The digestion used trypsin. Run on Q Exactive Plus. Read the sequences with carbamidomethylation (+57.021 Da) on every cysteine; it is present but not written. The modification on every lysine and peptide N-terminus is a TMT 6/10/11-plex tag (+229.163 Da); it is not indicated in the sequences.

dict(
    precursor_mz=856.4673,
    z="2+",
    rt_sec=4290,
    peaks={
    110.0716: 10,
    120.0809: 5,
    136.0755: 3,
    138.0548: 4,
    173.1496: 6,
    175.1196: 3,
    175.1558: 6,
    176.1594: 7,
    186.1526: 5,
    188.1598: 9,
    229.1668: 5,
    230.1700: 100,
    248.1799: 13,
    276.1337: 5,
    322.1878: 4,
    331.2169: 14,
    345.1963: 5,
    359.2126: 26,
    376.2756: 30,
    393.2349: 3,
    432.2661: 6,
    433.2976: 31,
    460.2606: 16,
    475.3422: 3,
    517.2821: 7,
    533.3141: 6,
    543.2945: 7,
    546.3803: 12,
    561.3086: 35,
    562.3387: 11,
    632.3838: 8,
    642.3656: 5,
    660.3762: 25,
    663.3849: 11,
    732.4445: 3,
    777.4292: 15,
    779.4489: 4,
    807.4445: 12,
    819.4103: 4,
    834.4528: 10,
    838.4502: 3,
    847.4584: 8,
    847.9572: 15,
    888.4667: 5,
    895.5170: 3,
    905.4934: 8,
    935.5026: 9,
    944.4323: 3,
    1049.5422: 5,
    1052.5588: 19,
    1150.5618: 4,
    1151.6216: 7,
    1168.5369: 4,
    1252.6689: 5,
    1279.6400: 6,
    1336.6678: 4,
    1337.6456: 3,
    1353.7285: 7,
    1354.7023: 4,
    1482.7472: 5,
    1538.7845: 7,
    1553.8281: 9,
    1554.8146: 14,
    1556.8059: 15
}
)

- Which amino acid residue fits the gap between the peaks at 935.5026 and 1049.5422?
  The difference is 114.0396, which corresponds to asparagine (N), residue mass 114.0429.

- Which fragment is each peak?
  - 376.28: y1
- 433.30: y2
- 562.34: y3
- 663.38: y4
- 777.43: y5
- 905.49: y6
- 1052.56: y7
- 1151.62: y8
- 1252.67: y9
- 1353.73: y10
- 359.21: b1
- 460.26: b2
- 561.31: b3
- 660.38: b4
- 807.44: b5
- 935.50: b6
- 1049.54: b7
- 1279.64: b9
- 1336.67: b10
- 888.47: y6-NH3
- 543.29: b3-H2O
- 642.37: b4-H2O
- 331.22: a1
- 432.27: a2
- 533.31: a3
- 632.38: a4
- 779.45: a5
- 847.46: parent-H2O++
- 847.96: parent-NH3++
- 276.13: int. FQ
- 120.08: immonium F
- 230.17: whole tag

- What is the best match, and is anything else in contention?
  - ETTVFQNTEGK (99%)

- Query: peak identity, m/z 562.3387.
  The signal at m/z 562.3387 corresponds to y3, namely the last 3 residues (EGK), charge 1+.

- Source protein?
  Transferrin-like domain-containing protein (LOC477072, A0A8I3SCJ9), residues 556 to 566; number of other genes with the same peptide: 2.

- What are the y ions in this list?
  y1, y2, y3, y4, y5, y6, y7, y8, y9 and y10.

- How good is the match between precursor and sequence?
  Using the theoretical m/z of 856.4670, one obtains an error of +0.4 ppm.